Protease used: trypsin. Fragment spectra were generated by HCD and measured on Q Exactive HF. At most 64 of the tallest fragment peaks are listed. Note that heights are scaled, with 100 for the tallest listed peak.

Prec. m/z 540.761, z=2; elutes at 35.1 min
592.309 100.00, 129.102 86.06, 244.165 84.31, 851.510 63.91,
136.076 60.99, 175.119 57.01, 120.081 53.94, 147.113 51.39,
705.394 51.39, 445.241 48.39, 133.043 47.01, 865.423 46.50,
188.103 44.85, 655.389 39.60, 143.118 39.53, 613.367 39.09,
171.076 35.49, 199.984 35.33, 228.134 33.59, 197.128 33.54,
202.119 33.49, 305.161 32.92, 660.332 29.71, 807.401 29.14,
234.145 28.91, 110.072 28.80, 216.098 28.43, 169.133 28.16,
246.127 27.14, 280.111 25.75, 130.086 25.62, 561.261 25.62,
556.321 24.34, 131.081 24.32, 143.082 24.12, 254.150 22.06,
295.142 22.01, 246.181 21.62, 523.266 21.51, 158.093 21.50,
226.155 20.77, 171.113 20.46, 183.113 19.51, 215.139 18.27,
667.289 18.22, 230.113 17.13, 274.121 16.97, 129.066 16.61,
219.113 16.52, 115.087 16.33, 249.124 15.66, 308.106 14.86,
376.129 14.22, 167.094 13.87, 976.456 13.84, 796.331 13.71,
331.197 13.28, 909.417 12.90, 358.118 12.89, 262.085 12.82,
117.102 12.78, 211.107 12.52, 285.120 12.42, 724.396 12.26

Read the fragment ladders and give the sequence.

The precursor has m/z 540.761 and charge 2+, which gives a neutral mass of 1079.507 Da.

From a start of water plus a proton (19.018), the y ions read from the C-terminal end:
y1 147.113: +128.095 = K
y2 244.165: +97.052 = P
y3 331.197: +87.032 = S
y(n) 445.241: +114.044 = tentatively N, or G + G
y(n) 592.309: +147.068 = F
y(n) 705.394: +113.085 = L/I
y(n) 865.423: +160.029 = C(+57.02)
Difference between MH+ and the last y ion: 215.09 = a gap (could be N + T, or Q + S, in either order)

Stepping through the b ions from the N-terminus, beginning from a proton (1.007):
b2 216.098: +215.091 = a gap (could be N + T, or Q + S, in either order)
b3 376.129: +160.031 = C(+57.02)

Result: [215.091 Da]C[Carbamidomethyl]LF[114.044 Da]SPK, incomplete where a mass is shown. Mass does not tell L from I, so L stands for either.

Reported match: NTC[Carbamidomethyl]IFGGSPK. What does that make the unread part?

215.091: NT, 215.091 by calculation
114.044: GG, 114.043 by calculation
Peptide mass: 1079.507 Da (calculated).

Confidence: very strong
Annotation: y(6) (592.309), y(1)-18 (129.102), y(2) (244.165), immonium F (120.081), y(1) (147.113), y(7) (705.394), y(5) (445.241), immonium C(cam) (133.043), y(8) (865.423), a(2) (188.103), b(2) (216.098), y(1)-17 (130.086), y(2)-18 (226.155), b(3) (376.129), y(3) (331.197), b(3)-18 (358.118)